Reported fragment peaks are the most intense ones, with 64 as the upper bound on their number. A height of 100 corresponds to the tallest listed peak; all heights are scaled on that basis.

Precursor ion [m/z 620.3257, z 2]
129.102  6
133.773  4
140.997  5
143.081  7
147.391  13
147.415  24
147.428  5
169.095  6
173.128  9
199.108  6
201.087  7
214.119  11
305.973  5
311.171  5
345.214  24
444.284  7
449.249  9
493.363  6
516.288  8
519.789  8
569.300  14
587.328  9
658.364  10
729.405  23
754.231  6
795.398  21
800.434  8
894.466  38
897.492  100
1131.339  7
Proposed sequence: AAAEPAAAAAAAQR
Match confidence: almost certain
Other contenders: none close
Mods: none; Theoretical neutral mass: 1238.6367 Da; Bonds covered: 9 of 13; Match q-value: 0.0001; From protein: Signal transducing adapter molecule 1 (LOC113493098, A0A7E5VEJ8); Location: 148-161
Explained peaks: 516.288: y5; 587.328: y6 +A; 658.364: y7 +A; 729.405: y8 +A; 800.434: y9 +A; 897.492: y10 +P; 449.249: y10++; 143.081: b2 +AA; 214.119: b3 +A; 795.398: b10; 169.095: internal-PA; 201.087: internal-AE; 311.171: internal-PAAA

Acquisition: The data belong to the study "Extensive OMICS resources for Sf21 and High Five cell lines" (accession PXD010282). Species listed for the study: Spodoptera frugiperda and Trichoplusia ni. Digestion: trypsin. Multiply charged fragments may be listed at their singly charged m/z, since the data were charge-deconvoluted.